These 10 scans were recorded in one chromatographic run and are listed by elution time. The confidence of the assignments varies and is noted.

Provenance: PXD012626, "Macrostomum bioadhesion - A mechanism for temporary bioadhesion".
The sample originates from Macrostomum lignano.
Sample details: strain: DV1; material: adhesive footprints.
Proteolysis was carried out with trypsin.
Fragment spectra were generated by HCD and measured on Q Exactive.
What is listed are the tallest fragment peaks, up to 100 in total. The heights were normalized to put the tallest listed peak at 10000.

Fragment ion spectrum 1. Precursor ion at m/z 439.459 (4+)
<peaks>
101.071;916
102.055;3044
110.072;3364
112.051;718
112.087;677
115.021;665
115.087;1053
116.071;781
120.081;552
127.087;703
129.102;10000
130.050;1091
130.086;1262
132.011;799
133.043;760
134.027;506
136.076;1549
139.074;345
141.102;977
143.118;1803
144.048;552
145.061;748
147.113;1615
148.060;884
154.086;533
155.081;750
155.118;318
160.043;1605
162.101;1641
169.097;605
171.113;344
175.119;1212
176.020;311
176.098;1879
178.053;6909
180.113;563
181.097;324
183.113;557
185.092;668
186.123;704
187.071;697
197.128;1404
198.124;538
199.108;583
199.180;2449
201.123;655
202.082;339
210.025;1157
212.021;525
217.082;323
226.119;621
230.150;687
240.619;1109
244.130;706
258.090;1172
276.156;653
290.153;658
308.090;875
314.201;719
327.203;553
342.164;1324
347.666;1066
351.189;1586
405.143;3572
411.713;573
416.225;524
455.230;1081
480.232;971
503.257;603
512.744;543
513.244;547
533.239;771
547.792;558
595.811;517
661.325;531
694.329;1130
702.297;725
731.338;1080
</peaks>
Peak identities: 148.06 -> y1 +E, 308.09 -> y2 +C[Carbamidomethyl], 405.14 -> y3 +P, 533.24 -> y4 +K, 731.34 -> y6 +PT, 351.19 -> b2 +RH[Carbamidomethyl], 176.10 -> b2^2+, 480.23 -> b3 +E, 240.62 -> b3^2+, 290.15 -> b4^2+ +V, 694.33 -> b5 +D, 347.67 -> b5^2+, 411.71 -> b6^2+ +K, 455.23 -> b7^2+ +S, 512.74 -> b8^2+ +D, 342.16 -> b8^3+, 130.05 -> y1-H2O, 327.20 -> int. PTK, 102.06 -> immonium E, 110.07 -> immonium H, 112.09 -> immonium R-NH3, 133.04 -> immonium C(cam), 513.24 -> b8^2+ 13C
Leading candidate: RH[Carbamidomethyl]EVDKSDPTKPC[Carbamidomethyl]E 40% or [Carbamidomethyl]-RHEVDKSDPTKPC[Carbamidomethyl]E 35%

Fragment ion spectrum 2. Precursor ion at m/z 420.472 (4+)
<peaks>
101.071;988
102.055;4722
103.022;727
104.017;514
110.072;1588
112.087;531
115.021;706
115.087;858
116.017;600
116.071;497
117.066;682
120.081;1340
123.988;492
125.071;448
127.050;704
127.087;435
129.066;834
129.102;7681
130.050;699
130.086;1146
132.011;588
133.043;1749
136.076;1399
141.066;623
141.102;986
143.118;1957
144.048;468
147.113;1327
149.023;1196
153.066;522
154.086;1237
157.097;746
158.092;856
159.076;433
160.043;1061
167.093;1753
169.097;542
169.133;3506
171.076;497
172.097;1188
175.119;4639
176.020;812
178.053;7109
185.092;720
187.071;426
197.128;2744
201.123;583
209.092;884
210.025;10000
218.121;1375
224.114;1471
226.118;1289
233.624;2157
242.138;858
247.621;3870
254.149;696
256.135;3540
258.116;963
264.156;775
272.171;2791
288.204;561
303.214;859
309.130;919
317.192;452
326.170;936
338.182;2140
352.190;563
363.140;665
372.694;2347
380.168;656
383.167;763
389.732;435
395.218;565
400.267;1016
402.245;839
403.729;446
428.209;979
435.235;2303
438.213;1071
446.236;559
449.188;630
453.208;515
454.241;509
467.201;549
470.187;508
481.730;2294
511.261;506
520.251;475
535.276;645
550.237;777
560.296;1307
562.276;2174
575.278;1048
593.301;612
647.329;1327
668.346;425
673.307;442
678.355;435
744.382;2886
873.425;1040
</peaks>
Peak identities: 175.12 -> y1 +R, 272.17 -> y2 +P, 400.27 -> y3 +K, 560.30 -> y4 +C[Carbamidomethyl], 647.33 -> y5 +S, 744.38 -> y6 +P, 372.69 -> y6^2+, 873.43 -> y7 +E, 535.28 -> y9^2+ +PV, 511.26 -> b4, 256.14 -> b4^2+, 403.73 -> b7^2+ +VPV, 158.09 -> y1-NH3, 428.21 -> y7-H2O^2+, 247.62 -> b4-NH3^2+, 593.30 -> b5-NH3, 395.22 -> b7-NH3^2+, 326.17 -> int. PVE, 383.17 -> int. STH[Carbamidomethyl], 102.06 -> immonium E, 110.07 -> immonium H, 112.09 -> immonium R-NH3, 133.04 -> immonium C(cam)
Leading candidate: KSTH[Carbamidomethyl]VPVEPSC[Carbamidomethyl]KPR 65% or [Carbamidomethyl]-KSTHVPVEPSC[Carbamidomethyl]KPR 5%

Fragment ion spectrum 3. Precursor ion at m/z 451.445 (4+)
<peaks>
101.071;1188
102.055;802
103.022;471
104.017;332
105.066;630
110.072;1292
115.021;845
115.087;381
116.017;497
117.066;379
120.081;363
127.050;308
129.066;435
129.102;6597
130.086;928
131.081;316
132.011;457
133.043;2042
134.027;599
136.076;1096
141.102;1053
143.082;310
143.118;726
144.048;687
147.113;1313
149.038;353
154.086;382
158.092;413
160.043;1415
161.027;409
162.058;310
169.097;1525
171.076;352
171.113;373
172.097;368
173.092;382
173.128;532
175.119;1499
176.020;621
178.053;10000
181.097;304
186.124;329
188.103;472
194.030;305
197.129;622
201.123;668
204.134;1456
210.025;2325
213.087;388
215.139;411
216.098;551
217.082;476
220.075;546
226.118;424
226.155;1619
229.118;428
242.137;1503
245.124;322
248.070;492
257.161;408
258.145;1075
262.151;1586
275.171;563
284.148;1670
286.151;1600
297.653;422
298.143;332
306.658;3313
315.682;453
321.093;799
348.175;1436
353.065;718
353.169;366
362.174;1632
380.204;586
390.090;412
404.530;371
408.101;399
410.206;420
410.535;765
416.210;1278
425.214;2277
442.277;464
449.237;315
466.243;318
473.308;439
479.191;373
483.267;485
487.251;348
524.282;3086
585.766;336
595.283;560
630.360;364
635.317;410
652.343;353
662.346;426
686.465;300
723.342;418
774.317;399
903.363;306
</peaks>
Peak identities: 147.11 -> y1 +K, 204.13 -> y2 +G, 479.19 -> y4 +C[Carbamidomethyl]N[Deamidated], 774.32 -> y7 +TGH, 903.36 -> y8 +E, 585.77 -> y11^2+ +PAV, 248.07 -> b2 +C[Carbamidomethyl]S, 408.10 -> b3 +C[Carbamidomethyl], 129.10 -> y1-H2O, 130.09 -> y1-NH3, 186.12 -> y2-H2O, 390.09 -> b3-H2O, 133.04 -> a1, 220.08 -> a2, 102.06 -> immonium E, 110.07 -> immonium H
Leading candidate: C[Carbamidomethyl]SC[Carbamidomethyl]PKPAVETGHC[Carbamidomethyl]N[Deamidated]GK 90%

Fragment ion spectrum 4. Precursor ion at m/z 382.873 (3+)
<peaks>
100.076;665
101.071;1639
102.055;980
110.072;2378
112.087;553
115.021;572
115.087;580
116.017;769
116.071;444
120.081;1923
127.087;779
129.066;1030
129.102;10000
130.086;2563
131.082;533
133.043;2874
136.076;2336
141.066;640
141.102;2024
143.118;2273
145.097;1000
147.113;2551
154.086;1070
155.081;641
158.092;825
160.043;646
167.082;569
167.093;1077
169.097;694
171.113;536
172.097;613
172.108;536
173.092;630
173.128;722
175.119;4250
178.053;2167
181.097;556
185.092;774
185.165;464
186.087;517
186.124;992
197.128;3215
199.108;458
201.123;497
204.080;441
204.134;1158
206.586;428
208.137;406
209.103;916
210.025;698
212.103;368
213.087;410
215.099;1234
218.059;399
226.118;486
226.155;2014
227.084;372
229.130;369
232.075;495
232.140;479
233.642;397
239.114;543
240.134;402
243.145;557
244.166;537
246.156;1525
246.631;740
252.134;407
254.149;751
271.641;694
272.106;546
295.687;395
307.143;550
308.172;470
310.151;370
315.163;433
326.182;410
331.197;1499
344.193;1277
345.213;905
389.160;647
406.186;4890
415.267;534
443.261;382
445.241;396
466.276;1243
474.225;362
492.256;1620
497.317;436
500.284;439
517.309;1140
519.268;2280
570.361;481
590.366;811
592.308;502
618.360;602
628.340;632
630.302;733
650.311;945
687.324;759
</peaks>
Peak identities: 175.12 -> y1 +R, 246.16 -> y2 +A, 406.19 -> y3 +C[Carbamidomethyl], 519.27 -> y4 +I, 186.12 -> b1 +[Carbamidomethyl]-K, 243.15 -> b2 +G, 344.19 -> b3 +T, 443.26 -> b4 +V, 500.28 -> b5 +G, 628.34 -> b6 +Q, 158.09 -> y1-NH3, 229.13 -> y2-NH3, 389.16 -> y3-NH3, 630.30 -> y5-NH3, 687.32 -> y6-NH3, 226.12 -> b2-NH3, 326.18 -> b3-H2O, 415.27 -> a4, 101.07 -> immonium Q, 112.09 -> immonium R-NH3, 133.04 -> immonium C(cam)
Leading candidate: [Carbamidomethyl]-KGTVGQIC[Carbamidomethyl]AR 80%

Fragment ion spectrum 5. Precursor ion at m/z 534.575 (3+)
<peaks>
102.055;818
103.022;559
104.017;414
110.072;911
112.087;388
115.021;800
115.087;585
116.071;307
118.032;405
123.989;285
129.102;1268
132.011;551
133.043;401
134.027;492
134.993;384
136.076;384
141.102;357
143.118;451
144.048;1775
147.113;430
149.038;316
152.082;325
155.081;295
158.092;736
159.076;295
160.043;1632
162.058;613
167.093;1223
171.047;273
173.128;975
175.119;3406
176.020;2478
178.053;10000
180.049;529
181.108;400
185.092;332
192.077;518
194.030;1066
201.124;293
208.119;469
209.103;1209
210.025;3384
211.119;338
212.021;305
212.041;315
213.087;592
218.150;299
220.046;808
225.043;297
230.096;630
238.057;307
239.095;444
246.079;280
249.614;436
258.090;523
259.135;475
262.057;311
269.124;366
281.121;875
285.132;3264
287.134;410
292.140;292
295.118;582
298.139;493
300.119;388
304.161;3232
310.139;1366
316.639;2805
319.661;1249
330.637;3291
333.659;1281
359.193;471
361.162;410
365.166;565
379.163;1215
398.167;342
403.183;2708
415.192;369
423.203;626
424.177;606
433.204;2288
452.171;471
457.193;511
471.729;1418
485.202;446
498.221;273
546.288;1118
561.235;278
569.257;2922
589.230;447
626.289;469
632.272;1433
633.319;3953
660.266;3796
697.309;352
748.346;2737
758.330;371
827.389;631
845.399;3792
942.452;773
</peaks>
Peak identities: 175.12 -> y1 +R, 304.16 -> y2 +E, 433.20 -> y3 +E, 546.29 -> y4 +I, 633.32 -> y5 +S, 748.35 -> y6 +D, 845.40 -> y7 +P, 423.20 -> y7^2+, 942.45 -> y8 +P, 471.73 -> y8^2+, 697.31 -> y11^2+ +H[Carbamidomethyl]PC[Carbamidomethyl], 209.10 -> b2 +AH, 403.18 -> b3 +H[Carbamidomethyl], 660.27 -> b5 +PC[Carbamidomethyl], 330.64 -> b5^2+, 379.16 -> b6^2+ +P, 485.20 -> b8^2+ +PD, 158.09 -> y1-NH3, 287.13 -> y2-NH3, 415.19 -> y3-H2O, 827.39 -> y7-H2O, 181.11 -> a2, 632.27 -> a5, 300.12 -> int. PDS, 310.14 -> int. PPD, 452.17 -> int. H[Carbamidomethyl]PC[Carbamidomethyl], 589.23 -> int. HH[Carbamidomethyl]PC[Carbamidomethyl], 102.06 -> immonium E, 110.07 -> immonium H, 112.09 -> immonium R-NH3, 133.04 -> immonium C(cam)
Leading candidate: AHH[Carbamidomethyl]PC[Carbamidomethyl]PPDSIEER 75%

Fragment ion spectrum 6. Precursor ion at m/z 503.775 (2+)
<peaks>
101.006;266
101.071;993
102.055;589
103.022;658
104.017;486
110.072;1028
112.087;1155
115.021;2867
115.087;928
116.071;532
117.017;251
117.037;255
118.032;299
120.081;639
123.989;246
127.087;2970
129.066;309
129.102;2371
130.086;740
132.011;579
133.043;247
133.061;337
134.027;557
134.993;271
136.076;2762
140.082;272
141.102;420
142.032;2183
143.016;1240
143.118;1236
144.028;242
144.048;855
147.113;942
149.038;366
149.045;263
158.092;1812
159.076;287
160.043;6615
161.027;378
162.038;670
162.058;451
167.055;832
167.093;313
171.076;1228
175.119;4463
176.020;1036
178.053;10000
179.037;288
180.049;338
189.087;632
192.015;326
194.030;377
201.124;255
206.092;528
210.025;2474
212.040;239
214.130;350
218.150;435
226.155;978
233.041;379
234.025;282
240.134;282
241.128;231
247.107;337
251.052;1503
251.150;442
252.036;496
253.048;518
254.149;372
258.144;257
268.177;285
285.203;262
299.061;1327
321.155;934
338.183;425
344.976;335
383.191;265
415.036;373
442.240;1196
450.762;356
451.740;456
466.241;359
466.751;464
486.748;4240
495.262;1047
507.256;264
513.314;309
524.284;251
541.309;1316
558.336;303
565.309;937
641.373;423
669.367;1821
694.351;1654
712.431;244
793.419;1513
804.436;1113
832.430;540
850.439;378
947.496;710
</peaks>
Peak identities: 175.12 -> y1 +R, 338.18 -> y2 +Y, 466.24 -> y3 +Q, 565.31 -> y4 +V, 694.35 -> y5 +E, 793.42 -> y6 +V, 214.13 -> b1 +[Carbamidomethyl]-R, 442.24 -> b3 +VE, 541.31 -> b4 +V, 669.37 -> b5 +Q, 832.43 -> b6 +Y, 158.09 -> y1-NH3, 321.16 -> y2-NH3, 524.28 -> b4-NH3, 285.20 -> a2, 513.31 -> a4, 641.37 -> a5, 804.44 -> a6, 495.26 -> parent-NH3^2+, 101.07 -> immonium Q, 102.06 -> immonium E, 112.09 -> immonium R-NH3, 136.08 -> immonium Y
Leading candidate: [Carbamidomethyl]-RVEVQYR 85%

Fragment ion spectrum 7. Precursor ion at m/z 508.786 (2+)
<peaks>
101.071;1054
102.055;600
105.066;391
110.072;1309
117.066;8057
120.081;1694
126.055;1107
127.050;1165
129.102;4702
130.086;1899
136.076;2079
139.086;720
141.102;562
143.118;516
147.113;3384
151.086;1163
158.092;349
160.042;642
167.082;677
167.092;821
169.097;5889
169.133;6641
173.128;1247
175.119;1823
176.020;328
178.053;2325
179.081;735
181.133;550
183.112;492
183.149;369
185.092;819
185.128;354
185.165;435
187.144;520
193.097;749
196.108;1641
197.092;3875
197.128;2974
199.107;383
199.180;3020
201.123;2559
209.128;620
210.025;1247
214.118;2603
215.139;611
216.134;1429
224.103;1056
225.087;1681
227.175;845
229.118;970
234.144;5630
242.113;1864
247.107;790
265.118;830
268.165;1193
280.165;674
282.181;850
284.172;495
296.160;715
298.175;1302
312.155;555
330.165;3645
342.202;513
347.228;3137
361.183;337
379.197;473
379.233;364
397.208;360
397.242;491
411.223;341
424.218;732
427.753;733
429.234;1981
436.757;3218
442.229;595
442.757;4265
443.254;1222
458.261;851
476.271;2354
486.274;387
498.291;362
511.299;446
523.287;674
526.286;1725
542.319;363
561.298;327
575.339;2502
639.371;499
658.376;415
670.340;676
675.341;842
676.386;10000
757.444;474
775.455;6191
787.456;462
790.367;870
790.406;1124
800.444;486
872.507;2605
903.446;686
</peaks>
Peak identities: 147.11 -> y1 +K, 234.14 -> y2 +S, 347.23 -> y3 +I, 476.27 -> y4 +E, 575.34 -> y5 +V, 676.39 -> y6 +T, 775.46 -> y7 +V, 872.51 -> y8 +P, 436.76 -> y8^2+, 242.11 -> b2 +[Carbamidomethyl]-SP, 442.23 -> b4 +VT, 670.34 -> b6 +VE, 129.10 -> y1-H2O, 130.09 -> y1-NH3, 216.13 -> y2-H2O, 458.26 -> y4-H2O, 658.38 -> y6-H2O, 757.44 -> y7-H2O, 427.75 -> y8-H2O^2+, 224.10 -> b2-H2O, 424.22 -> b4-H2O, 523.29 -> b5-H2O, 117.07 -> a1, 214.12 -> a2, 280.17 -> int. PVT-H2O, 298.18 -> int. PVT, 312.16 -> int. TVE-H2O, 330.17 -> int. TVE, 342.20 -> int. VEI, 397.24 -> int. PVTV, 429.23 -> int. VTVE, 526.29 -> int. PVTVE, 639.37 -> int. PVTVEI, 102.06 -> immonium E
Leading candidate: [Carbamidomethyl]-SPVTVEISK 85%

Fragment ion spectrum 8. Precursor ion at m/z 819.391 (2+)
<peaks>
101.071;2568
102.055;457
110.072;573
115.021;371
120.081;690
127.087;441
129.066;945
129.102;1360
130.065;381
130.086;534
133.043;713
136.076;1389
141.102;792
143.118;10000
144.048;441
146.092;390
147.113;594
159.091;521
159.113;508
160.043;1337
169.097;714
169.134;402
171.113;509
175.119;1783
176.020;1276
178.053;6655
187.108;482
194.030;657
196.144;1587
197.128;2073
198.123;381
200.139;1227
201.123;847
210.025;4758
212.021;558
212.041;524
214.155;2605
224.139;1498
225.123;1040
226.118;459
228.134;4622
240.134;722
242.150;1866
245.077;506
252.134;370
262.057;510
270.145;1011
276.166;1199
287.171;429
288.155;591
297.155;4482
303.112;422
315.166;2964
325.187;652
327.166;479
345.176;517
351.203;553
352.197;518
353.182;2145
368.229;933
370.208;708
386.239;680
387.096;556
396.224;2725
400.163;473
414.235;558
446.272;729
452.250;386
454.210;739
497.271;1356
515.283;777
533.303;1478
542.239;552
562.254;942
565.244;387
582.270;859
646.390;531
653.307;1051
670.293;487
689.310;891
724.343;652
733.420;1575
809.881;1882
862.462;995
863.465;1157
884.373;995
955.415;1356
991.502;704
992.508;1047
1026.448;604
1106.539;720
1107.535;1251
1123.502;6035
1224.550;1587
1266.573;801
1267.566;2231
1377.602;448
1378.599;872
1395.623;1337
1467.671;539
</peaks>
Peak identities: 147.11 -> y1 +K, 454.21 -> y3 +C[Carbamidomethyl]F, 582.27 -> y4 +Q, 653.31 -> y5 +A, 724.34 -> y6 +A, 884.37 -> y7 +C[Carbamidomethyl], 955.42 -> y8 +A, 1026.45 -> y9 +A, 1123.50 -> y10 +P, 562.25 -> y10^2+, 1224.55 -> y11 +T, 1467.67 -> y14 +GSV, 171.11 -> b1 +[Carbamidomethyl]-L, 228.13 -> b2 +G, 315.17 -> b3 +S, 414.24 -> b4 +V, 515.28 -> b5 +T, 129.10 -> y1-H2O, 130.09 -> y1-NH3, 565.24 -> y4-NH3, 297.16 -> b3-H2O, 396.22 -> b4-H2O, 497.27 -> b5-H2O, 143.12 -> a1, 200.14 -> a2, 287.17 -> a3, 386.24 -> a4, 240.13 -> int. PAA, 252.13 -> int. TPA-H2O, 270.15 -> int. TPA, 288.16 -> int. SVT, 303.11 -> int. AAC[Carbamidomethyl], 345.18 -> int. GSVT, 400.16 -> int. PAAC[Carbamidomethyl], 542.24 -> int. PAAC[Carbamidomethyl]AA, 101.07 -> immonium Q, 120.08 -> immonium F, 133.04 -> immonium C(cam)
Leading candidate: [Carbamidomethyl]-LGSVTPAAC[Carbamidomethyl]AAQC[Carbamidomethyl]FK 85%

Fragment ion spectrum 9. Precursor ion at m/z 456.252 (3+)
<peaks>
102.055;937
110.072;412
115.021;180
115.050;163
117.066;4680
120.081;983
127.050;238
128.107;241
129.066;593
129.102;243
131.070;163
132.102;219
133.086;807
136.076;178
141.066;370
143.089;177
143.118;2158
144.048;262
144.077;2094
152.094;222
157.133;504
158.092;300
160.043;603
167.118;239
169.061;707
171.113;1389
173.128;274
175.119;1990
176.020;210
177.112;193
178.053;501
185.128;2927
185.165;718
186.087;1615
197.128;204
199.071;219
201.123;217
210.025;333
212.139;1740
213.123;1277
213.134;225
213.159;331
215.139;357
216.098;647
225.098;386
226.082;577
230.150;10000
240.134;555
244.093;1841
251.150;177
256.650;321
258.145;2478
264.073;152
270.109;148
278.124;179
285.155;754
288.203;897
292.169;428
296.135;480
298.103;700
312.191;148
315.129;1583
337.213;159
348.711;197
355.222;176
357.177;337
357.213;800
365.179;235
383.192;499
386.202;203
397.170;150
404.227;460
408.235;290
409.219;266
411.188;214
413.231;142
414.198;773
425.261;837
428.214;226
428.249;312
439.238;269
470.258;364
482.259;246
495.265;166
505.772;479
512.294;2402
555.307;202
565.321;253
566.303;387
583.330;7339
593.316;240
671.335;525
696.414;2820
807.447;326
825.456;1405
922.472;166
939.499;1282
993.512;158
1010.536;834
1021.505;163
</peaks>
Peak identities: 175.12 -> y1 +R, 288.20 -> y2 +L, 425.26 -> y3 +H, 213.13 -> y3^2+, 512.29 -> y4 +S, 256.65 -> y4^2+, 583.33 -> y5 +A, 292.17 -> y5^2+, 696.41 -> y6 +I, 348.71 -> y6^2+, 825.46 -> y7 +E, 413.23 -> y7^2+, 939.50 -> y8 +N, 470.26 -> y8^2+, 1010.54 -> y9 +A, 505.77 -> y9^2+, 555.31 -> y10^2+ +V, 258.15 -> b2 +[Carbamidomethyl]-SL, 357.21 -> b3 +V, 428.25 -> b4 +A, 671.34 -> b6 +NE, 158.09 -> y1-NH3, 408.24 -> y3-NH3, 495.27 -> y4-NH3, 565.32 -> y5-H2O, 566.30 -> y5-NH3, 807.45 -> y7-H2O, 404.23 -> y7-H2O^2+, 922.47 -> y8-NH3, 993.51 -> y9-NH3, 240.13 -> b2-H2O, 117.07 -> a1, 230.15 -> a2, 143.12 -> int. VA-CO, 157.13 -> int. IA-CO, 171.11 -> int. VA, 185.13 -> int. IA, 185.17 -> int. LV-CO, 186.09 -> int. AN, 213.16 -> int. LV, 216.10 -> int. NE-CO, 225.10 -> int. SH, 226.08 -> int. NE-H2O, 244.09 -> int. NE, 251.15 -> int. HL, 278.12 -> int. ASH-H2O, 285.16 -> int. VAN, 296.14 -> int. ASH, 315.13 -> int. ANE, 357.18 -> int. NEI, 409.22 -> int. IASH, 414.20 -> int. VANE, 428.21 -> int. ANEI, 102.06 -> immonium E, 110.07 -> immonium H
Leading candidate: [Carbamidomethyl]-SLVANEIASHLR 75%

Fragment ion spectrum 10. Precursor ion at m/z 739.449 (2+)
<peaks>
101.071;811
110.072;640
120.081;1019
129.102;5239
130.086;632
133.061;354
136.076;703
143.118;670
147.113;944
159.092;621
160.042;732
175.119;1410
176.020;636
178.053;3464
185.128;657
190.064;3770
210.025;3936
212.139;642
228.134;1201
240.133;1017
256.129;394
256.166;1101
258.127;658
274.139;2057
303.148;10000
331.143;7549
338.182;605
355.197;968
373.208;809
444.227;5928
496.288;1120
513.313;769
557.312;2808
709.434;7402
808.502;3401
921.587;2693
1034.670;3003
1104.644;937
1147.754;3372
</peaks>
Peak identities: 175.12 -> y1 +R, 513.31 -> y4 +PQL, 709.43 -> y6 +PV, 808.50 -> y7 +V, 921.59 -> y8 +L, 1034.67 -> y9 +L, 1147.75 -> y10 +I, 331.14 -> b2 +[Carbamidomethyl]-C[Carbamidomethyl]I, 444.23 -> b3 +I, 557.31 -> b4 +L, 496.29 -> y4-NH3, 190.06 -> a1, 303.15 -> a2, 101.07 -> immonium Q
Leading candidate: [Carbamidomethyl]-C[Carbamidomethyl]IILLVPVPQLR 70%